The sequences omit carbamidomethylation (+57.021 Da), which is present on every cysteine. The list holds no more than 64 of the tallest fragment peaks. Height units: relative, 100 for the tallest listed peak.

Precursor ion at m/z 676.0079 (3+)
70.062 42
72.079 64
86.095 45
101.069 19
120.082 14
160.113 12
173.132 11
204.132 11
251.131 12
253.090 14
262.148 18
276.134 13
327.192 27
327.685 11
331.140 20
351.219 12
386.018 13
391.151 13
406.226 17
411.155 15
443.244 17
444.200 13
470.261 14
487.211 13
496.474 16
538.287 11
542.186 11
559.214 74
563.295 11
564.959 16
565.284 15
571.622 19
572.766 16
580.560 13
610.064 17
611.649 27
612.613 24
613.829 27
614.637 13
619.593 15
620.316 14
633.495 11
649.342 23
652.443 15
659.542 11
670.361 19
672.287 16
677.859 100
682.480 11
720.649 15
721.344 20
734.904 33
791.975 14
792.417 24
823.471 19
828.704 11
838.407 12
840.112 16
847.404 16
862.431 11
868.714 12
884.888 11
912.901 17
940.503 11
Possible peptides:
- (-17.03)-QGFQDLGASSLQSAHDLLR, probability 90%
PTMs: cyclisation to pyroglutamate on the N-terminus | Chemical formula: C87H136N26O30 | Precursor error: +5.1 ppm | Cleavages seen: 7 of 18 | Protein match: Inosine-5'-monophosphate dehydrogenase (L484_019247, W9RD41) | Location: 452-470 | Observed mass: 2025.002 Da
Fragment assignments:
70.062 42 <none>
72.079 64 <none>
86.095 45 <immonium L/I>
101.069 19 <none>
120.082 14 <immonium F>
160.113 12 <none>
173.132 11 <none>
204.132 11 <none>
251.131 12 <none>
253.090 14 <none>
262.148 18 <none>
276.134 13 <none>
327.192 27 <y5^2>
327.685 11 <none>
331.140 20 <none>
351.219 12 <none>
386.018 13 <none>
391.151 13 <none>
406.226 17 <y7^2>
411.155 15 <none>
443.244 17 <none>
444.200 13 <none>
470.261 14 <y8^2>
487.211 13 <none>
496.474 16 <none>
538.287 11 <none>
542.186 11 <b5-NH3>
559.214 74 <b5>
563.295 11 <none>
564.959 16 <none>
565.284 15 <none>
571.622 19 <none>
572.766 16 <none>
580.560 13 <none>
610.064 17 <none>
611.649 27 <none>
612.613 24 <none>
613.829 27 <y11^2>
614.637 13 <none>
619.593 15 <none>
620.316 14 <none>
633.495 11 <none>
649.342 23 <y12^2>
652.443 15 <none>
659.542 11 <none>
670.361 19 <none>
672.287 16 <b6>
677.859 100 <y13^2>
682.480 11 <none>
720.649 15 <none>
721.344 20 <none>
734.904 33 <none>
791.975 14 <none>
792.417 24 <none>
823.471 19 <none>
828.704 11 <none>
838.407 12 <none>
840.112 16 <none>
847.404 16 <none>
862.431 11 <none>
868.714 12 <none>
884.888 11 <none>
912.901 17 <none>
940.503 11 <none>

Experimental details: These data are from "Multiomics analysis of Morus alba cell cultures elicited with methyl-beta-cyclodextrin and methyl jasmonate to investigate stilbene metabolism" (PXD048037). Biological source: Morus alba. Conditions of this sample: material: suspension culture cells; extract: total protein, phenol extraction, tryptic digest. Protease: trypsin. Peptides were fragmented with CID and the spectra were recorded on 6550 iFunnel Q-TOF LC/MS.